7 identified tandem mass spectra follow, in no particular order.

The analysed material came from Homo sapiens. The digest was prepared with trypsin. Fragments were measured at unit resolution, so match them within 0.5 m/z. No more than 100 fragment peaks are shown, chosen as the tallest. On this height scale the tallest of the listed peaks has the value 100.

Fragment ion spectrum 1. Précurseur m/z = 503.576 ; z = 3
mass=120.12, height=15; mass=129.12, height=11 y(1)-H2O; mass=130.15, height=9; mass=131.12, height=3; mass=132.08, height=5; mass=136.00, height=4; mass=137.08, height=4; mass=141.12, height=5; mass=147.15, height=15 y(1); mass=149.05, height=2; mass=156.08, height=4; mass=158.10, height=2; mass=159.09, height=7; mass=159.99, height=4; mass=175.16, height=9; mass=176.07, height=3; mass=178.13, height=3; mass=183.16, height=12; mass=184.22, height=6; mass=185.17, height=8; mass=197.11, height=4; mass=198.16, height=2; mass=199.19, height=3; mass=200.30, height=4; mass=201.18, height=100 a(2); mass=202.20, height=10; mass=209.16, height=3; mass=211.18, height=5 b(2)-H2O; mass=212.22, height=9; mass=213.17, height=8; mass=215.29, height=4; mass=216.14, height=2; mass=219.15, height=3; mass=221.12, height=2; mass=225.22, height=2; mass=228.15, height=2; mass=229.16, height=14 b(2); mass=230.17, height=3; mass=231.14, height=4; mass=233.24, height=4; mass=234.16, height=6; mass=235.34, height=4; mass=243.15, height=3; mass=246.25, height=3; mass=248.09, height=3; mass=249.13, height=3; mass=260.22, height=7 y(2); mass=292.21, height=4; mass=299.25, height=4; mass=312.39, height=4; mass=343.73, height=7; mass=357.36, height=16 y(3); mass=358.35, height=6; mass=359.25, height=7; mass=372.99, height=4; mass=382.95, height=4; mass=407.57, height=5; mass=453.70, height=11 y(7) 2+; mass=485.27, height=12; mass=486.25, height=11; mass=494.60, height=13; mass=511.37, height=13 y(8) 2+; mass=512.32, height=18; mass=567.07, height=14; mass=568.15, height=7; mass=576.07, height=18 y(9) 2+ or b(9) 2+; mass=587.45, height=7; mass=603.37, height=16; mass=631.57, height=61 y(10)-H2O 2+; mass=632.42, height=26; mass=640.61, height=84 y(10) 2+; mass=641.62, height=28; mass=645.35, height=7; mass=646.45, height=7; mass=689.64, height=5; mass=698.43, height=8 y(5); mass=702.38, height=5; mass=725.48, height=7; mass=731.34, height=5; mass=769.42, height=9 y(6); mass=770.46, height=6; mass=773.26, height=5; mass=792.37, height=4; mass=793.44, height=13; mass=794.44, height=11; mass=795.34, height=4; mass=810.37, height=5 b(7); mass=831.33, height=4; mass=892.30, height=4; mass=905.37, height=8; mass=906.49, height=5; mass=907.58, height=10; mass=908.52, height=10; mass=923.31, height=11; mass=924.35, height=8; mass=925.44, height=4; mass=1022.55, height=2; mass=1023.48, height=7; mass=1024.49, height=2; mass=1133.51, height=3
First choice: DLEEDHAC[+125.0477]IPIK with an M+1 precursor 90%

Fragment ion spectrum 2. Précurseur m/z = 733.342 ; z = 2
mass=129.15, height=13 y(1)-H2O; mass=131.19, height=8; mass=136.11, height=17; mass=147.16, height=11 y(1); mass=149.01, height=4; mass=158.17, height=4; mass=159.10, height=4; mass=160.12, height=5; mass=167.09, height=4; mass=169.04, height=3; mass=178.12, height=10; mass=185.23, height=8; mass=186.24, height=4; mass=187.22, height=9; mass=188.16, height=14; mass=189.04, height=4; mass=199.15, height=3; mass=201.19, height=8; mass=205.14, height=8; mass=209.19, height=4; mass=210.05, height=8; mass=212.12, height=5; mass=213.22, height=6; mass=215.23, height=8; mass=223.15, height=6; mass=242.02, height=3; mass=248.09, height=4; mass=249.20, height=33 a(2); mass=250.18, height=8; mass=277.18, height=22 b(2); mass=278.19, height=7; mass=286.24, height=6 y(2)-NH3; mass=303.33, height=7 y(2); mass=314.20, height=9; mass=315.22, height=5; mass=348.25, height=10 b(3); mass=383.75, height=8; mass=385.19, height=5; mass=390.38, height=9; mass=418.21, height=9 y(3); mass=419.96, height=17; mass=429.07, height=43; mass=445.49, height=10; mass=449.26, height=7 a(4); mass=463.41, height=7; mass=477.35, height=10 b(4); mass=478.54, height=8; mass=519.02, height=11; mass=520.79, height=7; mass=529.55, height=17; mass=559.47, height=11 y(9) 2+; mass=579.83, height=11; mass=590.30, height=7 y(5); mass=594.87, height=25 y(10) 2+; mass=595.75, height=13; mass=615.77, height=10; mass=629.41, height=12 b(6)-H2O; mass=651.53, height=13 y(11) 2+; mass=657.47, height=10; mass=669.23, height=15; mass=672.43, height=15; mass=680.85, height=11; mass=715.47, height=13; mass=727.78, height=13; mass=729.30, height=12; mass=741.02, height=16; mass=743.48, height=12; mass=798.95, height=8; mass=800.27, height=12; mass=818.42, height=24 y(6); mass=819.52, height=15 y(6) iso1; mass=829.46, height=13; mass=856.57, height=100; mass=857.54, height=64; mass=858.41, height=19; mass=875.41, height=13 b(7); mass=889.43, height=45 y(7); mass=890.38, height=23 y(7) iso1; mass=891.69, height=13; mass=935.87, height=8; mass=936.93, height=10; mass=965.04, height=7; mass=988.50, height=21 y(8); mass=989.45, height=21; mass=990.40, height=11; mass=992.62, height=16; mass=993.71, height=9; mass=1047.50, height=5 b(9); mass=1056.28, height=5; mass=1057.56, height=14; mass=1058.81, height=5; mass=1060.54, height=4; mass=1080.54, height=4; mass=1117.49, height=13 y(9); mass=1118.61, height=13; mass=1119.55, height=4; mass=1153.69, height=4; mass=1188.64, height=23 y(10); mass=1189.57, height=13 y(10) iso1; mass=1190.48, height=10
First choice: YLAEVAC[+125.0477]GDDRK with an M+1 precursor 90%

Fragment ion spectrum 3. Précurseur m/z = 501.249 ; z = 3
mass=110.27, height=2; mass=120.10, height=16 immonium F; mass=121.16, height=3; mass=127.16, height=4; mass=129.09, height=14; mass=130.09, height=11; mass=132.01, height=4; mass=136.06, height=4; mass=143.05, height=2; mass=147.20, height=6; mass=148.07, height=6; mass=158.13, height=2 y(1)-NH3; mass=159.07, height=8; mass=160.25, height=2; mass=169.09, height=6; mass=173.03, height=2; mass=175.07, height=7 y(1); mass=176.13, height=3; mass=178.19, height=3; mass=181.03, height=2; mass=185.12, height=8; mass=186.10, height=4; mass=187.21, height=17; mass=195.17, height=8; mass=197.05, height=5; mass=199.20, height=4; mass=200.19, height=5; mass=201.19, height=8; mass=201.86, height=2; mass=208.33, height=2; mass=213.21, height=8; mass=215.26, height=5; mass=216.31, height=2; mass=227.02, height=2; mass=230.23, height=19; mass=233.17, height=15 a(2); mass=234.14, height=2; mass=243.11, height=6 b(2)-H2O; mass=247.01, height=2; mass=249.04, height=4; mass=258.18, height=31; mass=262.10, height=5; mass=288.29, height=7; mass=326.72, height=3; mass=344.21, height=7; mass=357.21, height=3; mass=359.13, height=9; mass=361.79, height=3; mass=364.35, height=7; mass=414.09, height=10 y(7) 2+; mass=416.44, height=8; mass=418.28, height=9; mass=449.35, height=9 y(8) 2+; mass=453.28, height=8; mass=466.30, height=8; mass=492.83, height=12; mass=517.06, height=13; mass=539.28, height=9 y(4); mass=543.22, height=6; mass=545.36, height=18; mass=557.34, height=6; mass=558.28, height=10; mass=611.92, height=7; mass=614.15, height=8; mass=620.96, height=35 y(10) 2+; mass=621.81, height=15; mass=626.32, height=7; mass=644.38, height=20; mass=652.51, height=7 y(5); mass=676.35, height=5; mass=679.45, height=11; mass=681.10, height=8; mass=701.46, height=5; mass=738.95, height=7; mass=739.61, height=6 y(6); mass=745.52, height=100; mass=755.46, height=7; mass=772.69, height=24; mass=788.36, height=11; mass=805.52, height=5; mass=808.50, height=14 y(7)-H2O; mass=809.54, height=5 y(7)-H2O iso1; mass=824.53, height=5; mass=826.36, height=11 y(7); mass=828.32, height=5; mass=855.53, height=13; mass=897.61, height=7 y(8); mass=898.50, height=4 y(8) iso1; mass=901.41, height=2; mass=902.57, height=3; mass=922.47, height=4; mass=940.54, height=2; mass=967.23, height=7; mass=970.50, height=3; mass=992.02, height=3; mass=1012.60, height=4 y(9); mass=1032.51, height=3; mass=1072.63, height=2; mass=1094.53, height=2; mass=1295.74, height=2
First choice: FIC[+125.0477]DASSLHQVR with an M+1 precursor 90%

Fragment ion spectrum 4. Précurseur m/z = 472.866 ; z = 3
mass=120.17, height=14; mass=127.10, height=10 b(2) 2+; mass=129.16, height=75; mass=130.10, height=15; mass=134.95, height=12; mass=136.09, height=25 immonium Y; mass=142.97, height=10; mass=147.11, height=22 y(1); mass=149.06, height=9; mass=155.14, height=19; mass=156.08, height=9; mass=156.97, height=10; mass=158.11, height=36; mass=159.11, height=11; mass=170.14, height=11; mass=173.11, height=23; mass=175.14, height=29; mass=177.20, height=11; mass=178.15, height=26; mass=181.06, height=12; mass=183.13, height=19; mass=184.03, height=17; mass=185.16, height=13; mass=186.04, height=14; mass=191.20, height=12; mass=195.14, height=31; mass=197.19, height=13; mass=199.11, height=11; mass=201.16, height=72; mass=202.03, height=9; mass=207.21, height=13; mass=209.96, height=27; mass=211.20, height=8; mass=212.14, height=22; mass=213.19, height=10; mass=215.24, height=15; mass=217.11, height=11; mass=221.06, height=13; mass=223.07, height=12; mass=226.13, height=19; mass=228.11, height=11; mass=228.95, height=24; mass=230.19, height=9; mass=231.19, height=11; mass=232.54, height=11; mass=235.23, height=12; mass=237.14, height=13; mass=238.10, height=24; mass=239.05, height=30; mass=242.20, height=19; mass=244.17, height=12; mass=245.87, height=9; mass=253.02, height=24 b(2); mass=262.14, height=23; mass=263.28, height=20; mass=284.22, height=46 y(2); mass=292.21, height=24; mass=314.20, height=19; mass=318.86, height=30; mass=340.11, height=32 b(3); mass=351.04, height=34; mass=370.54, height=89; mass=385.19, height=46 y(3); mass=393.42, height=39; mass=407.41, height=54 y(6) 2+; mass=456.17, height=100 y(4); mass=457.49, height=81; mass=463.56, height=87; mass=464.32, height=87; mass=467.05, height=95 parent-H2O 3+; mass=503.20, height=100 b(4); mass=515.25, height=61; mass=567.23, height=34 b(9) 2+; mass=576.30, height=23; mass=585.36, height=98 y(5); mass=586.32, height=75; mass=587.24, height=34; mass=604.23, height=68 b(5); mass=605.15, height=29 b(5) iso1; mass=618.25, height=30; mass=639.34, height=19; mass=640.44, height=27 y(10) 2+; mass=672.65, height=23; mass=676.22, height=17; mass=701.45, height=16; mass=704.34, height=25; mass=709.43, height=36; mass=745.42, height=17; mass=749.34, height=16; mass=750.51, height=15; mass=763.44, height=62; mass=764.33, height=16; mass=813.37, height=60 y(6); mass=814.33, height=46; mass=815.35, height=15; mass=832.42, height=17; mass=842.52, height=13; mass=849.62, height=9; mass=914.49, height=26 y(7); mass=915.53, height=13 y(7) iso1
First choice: HN[+0.9840]SYTC[+125.0477]EATHK 90%

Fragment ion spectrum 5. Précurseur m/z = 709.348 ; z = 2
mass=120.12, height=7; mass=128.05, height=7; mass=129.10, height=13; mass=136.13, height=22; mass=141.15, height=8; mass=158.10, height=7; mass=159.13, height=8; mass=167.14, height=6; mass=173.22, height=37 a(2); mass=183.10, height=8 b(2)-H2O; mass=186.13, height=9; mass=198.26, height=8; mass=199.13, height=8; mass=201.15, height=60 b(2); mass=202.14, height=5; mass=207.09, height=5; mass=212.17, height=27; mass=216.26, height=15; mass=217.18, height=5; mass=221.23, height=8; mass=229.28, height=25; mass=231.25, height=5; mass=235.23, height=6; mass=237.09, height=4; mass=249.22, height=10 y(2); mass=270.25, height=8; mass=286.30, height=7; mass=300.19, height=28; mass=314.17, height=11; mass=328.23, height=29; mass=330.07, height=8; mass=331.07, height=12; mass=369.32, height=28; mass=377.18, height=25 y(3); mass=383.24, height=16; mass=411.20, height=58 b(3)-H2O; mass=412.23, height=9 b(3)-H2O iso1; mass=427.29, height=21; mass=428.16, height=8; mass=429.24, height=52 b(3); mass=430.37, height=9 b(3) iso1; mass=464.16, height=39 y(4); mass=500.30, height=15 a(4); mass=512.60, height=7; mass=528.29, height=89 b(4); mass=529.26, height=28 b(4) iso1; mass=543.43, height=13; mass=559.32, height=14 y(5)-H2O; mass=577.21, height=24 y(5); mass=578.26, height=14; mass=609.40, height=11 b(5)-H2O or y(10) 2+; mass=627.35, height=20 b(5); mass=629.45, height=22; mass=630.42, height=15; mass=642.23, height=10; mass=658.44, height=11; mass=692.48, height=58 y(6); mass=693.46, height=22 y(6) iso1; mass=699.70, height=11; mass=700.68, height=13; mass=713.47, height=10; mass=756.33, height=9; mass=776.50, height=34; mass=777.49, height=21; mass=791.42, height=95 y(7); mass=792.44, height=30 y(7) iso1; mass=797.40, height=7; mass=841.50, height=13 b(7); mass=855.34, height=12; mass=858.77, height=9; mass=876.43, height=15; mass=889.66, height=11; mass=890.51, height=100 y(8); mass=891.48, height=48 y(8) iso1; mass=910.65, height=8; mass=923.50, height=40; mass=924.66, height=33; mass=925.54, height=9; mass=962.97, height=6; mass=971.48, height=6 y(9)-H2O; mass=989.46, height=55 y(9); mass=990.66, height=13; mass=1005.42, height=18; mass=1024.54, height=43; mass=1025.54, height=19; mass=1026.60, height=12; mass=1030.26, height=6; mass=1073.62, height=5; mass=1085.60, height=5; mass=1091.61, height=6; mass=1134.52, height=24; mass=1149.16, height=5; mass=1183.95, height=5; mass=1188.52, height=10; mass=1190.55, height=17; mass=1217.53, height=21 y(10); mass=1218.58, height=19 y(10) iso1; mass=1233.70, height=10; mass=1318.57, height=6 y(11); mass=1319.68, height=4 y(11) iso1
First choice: VTC[+125.0477]VVVDISKDD 90%

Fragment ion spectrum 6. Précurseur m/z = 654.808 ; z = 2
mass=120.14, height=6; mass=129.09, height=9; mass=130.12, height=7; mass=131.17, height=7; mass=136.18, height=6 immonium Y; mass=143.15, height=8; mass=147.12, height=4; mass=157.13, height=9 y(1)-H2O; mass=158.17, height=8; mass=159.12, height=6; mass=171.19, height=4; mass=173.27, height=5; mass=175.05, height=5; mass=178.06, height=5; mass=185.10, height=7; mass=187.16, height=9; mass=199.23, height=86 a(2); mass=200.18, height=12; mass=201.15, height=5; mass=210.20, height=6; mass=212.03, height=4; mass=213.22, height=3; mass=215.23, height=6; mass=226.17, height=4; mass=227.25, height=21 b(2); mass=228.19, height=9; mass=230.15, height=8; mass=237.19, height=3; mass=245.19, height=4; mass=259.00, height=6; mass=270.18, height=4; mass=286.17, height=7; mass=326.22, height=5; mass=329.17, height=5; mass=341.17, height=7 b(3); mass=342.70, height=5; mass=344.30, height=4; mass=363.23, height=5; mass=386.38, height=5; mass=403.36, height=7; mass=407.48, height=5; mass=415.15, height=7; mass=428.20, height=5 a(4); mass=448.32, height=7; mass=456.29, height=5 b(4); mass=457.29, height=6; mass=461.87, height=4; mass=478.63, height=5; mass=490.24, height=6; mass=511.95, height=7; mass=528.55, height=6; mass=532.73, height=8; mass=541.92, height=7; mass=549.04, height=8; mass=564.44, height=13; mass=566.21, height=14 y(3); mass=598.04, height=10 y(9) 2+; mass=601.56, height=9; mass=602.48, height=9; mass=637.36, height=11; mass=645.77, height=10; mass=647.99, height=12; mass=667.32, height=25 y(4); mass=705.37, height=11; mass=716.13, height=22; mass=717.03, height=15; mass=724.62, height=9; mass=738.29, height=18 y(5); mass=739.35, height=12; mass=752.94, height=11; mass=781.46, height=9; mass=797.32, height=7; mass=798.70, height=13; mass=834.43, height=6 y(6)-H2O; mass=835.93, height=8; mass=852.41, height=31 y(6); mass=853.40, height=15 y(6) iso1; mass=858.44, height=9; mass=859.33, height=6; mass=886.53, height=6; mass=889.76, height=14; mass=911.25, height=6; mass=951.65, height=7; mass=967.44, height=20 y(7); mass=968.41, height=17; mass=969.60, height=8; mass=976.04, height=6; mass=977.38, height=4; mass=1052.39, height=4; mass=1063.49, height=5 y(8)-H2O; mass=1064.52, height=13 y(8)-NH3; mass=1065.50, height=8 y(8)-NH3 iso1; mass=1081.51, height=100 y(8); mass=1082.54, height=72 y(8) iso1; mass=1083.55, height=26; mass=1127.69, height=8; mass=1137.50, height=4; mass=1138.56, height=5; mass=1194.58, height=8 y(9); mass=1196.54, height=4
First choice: IINDNATYC[+125.0477]R with an M+1 precursor 90%

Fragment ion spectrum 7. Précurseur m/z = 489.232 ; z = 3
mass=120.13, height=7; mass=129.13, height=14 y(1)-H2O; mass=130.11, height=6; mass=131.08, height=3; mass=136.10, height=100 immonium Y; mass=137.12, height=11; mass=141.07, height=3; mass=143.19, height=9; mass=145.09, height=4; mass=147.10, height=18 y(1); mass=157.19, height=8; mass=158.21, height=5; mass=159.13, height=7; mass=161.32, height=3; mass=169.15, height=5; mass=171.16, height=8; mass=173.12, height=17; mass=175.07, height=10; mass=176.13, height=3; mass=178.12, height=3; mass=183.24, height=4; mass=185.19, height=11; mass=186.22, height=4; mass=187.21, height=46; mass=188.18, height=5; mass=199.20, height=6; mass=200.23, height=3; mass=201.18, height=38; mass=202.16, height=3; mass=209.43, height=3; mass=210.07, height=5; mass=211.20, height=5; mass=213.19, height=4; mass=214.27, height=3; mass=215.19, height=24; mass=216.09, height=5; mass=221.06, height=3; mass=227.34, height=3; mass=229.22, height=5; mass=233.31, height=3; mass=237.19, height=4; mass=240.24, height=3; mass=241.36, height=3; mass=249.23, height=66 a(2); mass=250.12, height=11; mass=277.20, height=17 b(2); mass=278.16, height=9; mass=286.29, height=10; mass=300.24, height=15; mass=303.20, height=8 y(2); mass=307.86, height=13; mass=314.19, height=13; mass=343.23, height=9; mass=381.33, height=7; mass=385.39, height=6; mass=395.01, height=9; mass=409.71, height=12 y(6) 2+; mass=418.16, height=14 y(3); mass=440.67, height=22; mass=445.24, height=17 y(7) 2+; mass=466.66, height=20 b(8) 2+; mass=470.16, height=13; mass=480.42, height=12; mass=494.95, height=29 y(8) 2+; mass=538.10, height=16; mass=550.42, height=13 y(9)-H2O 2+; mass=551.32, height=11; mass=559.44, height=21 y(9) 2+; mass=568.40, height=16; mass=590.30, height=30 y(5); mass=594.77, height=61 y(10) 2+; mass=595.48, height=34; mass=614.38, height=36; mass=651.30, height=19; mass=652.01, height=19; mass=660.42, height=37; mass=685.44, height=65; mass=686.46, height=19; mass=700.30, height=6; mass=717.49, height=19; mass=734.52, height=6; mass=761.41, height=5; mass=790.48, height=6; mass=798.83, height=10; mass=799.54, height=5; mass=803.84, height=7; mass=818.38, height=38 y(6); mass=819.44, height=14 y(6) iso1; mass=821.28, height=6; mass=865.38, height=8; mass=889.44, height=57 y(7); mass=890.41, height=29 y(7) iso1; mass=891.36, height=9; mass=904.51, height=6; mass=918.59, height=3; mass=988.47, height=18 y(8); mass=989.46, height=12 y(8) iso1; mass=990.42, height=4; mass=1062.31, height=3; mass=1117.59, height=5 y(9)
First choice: YLAEVAC[+125.0477]GDDRK with an M+1 precursor 90%